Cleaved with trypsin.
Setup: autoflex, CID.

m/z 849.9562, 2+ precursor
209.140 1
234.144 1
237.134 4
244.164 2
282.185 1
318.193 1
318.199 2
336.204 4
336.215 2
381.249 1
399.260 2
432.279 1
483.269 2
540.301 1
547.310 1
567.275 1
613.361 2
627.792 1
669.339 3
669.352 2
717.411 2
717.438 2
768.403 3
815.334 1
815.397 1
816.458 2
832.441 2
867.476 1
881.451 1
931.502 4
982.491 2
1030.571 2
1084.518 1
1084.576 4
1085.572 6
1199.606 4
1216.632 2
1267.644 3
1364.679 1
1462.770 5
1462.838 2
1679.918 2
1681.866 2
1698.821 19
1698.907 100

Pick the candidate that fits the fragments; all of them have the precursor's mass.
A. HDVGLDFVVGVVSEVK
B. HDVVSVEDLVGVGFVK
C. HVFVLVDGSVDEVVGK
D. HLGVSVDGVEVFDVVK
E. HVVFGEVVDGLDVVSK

E, that is, HVVFGEVVDGLDVVSK.

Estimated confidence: 0.99
Peak annotations: a2 = 209.140 | y2 = 234.144 | b2 = 237.134 | b3-H2O = 318.193 | b3 = 336.204 | y4 = 432.279 | b4 = 483.269 | b5 = 540.301 | y5 = 547.310 | b6 = 669.339 | y7 = 717.411 | b7 = 768.403 | y8 = 832.441 | b8 = 867.476 | y9 = 931.502 | b9 = 982.491 | y10 = 1030.571 | y12-NH3 = 1199.606 | y12 = 1216.632 | b12 = 1267.644 | y14 = 1462.770 | precursor = 1698.907